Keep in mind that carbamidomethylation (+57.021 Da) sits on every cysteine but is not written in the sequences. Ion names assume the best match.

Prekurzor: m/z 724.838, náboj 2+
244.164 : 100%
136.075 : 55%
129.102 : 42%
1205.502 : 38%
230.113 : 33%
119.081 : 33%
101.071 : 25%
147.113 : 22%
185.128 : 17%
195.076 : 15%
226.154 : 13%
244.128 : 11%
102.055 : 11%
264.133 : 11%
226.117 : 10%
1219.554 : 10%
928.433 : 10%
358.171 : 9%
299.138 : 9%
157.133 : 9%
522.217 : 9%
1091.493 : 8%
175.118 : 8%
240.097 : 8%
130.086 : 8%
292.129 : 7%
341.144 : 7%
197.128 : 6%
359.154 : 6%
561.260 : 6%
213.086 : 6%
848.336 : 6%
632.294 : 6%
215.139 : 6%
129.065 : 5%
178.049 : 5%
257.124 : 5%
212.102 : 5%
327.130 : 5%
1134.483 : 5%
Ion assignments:
101.071 → imm. Q
129.102 → y1-H2O
130.086 → y1-NH3
136.075 → imm. Y
147.113 → y1
212.102 → b2-H2O
213.086 → b2-NH3
226.154 → y2-H2O
230.113 → b2
244.128 → internal DK
244.164 → y2
257.124 → internal QQ
264.133 → internal QY-CO
292.129 → internal QY
299.138 → internal YY-CO
327.130 → internal YY
341.144 → b3-NH3
358.171 → b3
359.154 → internal DKD
522.217 → internal YDKD
928.433 → y7
1091.493 → y8
1205.502 → b9
1219.554 → y9
Best match: TQQYYYDKDPK
Estimated confidence: 99%
Next best: nothing close
PTMs: none
Elemental formula: C66H93N15O22
Theoretical neutral mass: 1447.6620 Da
Matched intensity: 74%
Cleavages seen: 5 of 10
Protein match: Alpha-1,4 glucan phosphorylase (bma-pygl-1, A0A0K0JKZ9)
Position in protein: 70-80
Order taken from the database: T1-Q2, Y5-D9

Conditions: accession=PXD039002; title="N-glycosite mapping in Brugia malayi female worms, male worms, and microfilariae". The sample comes from Brugia malayi. Conditions of this sample: material: whole worms; time: adult male; treatment: PNGase F deglycosylation in 18O water; extract: total tryptic peptides (no enrichment). Protease for the digest: trypsin. Tandem mass spectra were obtained on Q Exactive.